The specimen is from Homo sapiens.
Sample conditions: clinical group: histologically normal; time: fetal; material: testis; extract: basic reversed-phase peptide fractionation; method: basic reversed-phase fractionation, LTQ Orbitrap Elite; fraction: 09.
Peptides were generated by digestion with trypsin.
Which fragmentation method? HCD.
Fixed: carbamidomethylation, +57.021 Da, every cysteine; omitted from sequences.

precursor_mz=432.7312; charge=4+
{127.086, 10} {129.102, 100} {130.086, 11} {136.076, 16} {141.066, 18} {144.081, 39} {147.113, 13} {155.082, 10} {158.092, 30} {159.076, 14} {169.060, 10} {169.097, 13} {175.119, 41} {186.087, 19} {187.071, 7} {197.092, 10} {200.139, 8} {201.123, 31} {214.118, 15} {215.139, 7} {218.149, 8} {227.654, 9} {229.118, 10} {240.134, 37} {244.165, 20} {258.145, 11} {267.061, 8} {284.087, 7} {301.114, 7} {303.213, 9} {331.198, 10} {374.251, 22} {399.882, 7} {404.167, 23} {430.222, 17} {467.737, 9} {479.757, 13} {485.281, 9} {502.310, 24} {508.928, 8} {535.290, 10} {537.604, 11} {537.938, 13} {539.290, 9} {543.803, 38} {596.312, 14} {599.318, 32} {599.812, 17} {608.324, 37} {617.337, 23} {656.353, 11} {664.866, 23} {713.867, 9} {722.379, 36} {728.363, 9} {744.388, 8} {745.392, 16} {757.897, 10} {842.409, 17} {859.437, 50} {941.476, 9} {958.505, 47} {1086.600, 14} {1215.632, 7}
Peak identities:
y1	175.119
y2	303.213
y3	374.251
y4	502.310
y5	617.337
y6	745.392
y7	859.437
y7(2+)	430.222
y8	958.505
y8(2+)	479.757
y9	1086.600
y9(2+)	543.803
y10	1215.632
y10(2+)	608.324
y11(2+)	664.866
y12(2+)	722.379
y13(2+)	757.897
b2	214.118
y1-NH3	158.092
y4-NH3	485.281
y6-NH3	728.363
y7-NH3	842.409
y8-NH3	941.476
y9-NH3(2+)	535.290
y10-H2O(2+)	599.318
y10-NH3(2+)	599.812
y11-NH3(2+)	656.353
y12-NH3(2+)	713.867
b2-NH3	197.092
internal-AD-CO	159.076
internal-NA	186.087
internal-AD	187.071
internal-AK	200.139
internal-DI-CO	201.123
internal-DI	229.118
internal-EK-H2O	240.134
internal-EK	258.145
internal-NAD	301.114
Proposed sequence: VNADIEKVNQN(deam)QAKR
Match confidence: probable
Alternative assignments: -
PTMs: deamidation on N11
Calculated monoisotopic mass: 1726.8962 Da
Precursor error: -0.3 ppm
Bond coverage: 13 of 14
Precursor neutral mass: 1726.896 Da